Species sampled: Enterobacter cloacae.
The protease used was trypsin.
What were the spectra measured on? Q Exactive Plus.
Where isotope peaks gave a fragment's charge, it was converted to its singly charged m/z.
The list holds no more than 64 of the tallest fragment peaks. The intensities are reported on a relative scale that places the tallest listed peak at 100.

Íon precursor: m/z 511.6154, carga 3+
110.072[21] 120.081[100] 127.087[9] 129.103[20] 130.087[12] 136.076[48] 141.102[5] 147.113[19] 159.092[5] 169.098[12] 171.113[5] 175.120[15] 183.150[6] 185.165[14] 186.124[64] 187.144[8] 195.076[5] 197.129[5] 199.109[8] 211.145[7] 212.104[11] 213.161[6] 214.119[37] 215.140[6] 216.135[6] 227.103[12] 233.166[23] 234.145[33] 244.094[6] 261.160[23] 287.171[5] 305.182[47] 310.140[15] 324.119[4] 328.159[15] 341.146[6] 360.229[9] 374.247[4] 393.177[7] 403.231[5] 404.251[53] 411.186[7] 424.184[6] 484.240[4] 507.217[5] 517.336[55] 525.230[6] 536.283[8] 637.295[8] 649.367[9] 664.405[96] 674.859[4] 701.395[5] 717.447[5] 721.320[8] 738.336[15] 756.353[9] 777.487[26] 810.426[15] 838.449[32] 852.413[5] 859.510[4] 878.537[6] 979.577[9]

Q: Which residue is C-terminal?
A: Lysine, written K.

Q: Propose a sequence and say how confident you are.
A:
1. NVNPETTLFLVASK	0.99

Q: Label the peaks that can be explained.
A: 147.113 -> y1+ +K, 234.145 -> y2+ +S, 305.182 -> y3+ +A, 404.251 -> y4+ +V, 517.336 -> y5+ +L, 664.405 -> y6+ +F, 777.487 -> y7+ +L, 878.537 -> y8+ +T, 979.577 -> y9+ +T, 214.119 -> b2+ +NV, 328.159 -> b3+ +N, 756.353 -> b7+, 129.103 -> y1-H2O+, 130.087 -> y1-NH3+, 216.135 -> y2-H2O+, 287.171 -> y3-H2O+, 637.295 -> b6-H2O+, 738.336 -> b7-H2O+, 852.413 -> b8-NH3+, 186.124 -> a2+, 171.113 -> internal-VA, 185.165 -> internal-LV-CO, 187.144 -> internal-TL-CO, 197.129 -> internal-TL-H2O, 199.109 -> internal-PE-CO, 212.104 -> internal-NP, 213.161 -> internal-LV, 215.140 -> internal-TL, 227.103 -> internal-PE, 233.166 -> internal-LF-CO, 261.160 -> internal-LF, 341.146 -> internal-NPE, 360.229 -> internal-FLV, 374.247 -> internal-LFL, 120.081 -> F immonium

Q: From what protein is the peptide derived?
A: Glucose-6-phosphate isomerase (pgi, A0A0M9IGD9), residues 195 to 208.

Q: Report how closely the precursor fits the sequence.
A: Theory gives m/z 511.6155; the error is then -0.2 ppm.